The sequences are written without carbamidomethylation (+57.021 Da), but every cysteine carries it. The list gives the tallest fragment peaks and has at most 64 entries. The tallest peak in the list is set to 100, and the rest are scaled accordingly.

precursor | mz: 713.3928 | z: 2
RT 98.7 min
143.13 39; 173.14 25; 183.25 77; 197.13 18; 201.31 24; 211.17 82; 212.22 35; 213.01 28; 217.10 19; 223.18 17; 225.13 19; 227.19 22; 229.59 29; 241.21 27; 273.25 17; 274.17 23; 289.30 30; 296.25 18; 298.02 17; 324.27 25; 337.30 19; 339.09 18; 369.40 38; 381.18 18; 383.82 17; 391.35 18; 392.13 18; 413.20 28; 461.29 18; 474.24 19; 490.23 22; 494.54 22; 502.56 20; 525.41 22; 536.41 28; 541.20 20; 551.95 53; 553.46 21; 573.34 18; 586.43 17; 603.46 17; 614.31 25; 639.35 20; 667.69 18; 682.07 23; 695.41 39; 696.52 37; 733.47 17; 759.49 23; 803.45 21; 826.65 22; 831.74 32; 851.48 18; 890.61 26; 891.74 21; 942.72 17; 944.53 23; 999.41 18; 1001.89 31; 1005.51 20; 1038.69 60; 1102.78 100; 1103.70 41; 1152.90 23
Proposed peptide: LPLPDLM[Oxidation]LIDGGR
Certainty: 0.90
Other candidates: none
Elemental formula: C63H108N16O19S
Calculated monoisotopic mass: 1424.7697 Da
Explained intensity: 30%
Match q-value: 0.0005
Protein's organism: Deinococcus radiodurans
Neutral mass: 1424.771 Da
Stretches of unproven order: L1-P2, L6-D10, G11-R13
Fragment matches:
y(3)	289.30
y(8)	890.61
y(9)	1005.51
y(10)	1102.78
y(10)^2+	551.95
b(2)	211.17
b(3)	324.27
b(5)	536.41
y(7)-H2O	759.49
a(2)	183.25
a(3)	296.25
y(10) isotope	1103.70

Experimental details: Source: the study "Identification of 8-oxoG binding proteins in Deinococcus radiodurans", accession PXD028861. Taxon: Deinococcus radiodurans R1 = ATCC 13939 = DSM 20539. Lysates were pulled down with biotinylated 8-oxoG or unmodified 24-mer RNA on streptavidin beads and eluted with high salt. The eluate was run briefly into SDS-PAGE and digested with trypsin in-gel. LC-MS/MS on Orbitrap, with Sequest HT spectral counting. Conditions of this sample: strain: R1 (ATCC 13939); material: whole-cell lysate; genotype: wild type; treatment: 8-oxoG-modified RNA bait; medium: TGY; time: harvested at OD600 0.8; extract: RNA affinity pull-down eluate. Digestion: trypsin. Dissociation method: HCD. MS2 resolution: low (0.5 m/z tolerance).